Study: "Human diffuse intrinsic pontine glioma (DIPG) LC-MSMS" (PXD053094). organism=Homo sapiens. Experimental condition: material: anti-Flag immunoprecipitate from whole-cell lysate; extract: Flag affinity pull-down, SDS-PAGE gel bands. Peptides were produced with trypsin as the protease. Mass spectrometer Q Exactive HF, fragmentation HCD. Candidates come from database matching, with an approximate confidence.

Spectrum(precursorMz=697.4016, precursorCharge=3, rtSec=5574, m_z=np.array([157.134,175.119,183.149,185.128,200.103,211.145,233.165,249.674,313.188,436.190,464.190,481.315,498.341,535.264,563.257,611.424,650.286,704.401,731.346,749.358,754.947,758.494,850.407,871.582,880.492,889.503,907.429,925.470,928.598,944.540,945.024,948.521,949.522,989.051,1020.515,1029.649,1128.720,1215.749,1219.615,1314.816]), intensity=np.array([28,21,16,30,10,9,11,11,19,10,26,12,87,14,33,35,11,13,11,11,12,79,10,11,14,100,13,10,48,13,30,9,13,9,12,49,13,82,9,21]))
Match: not identified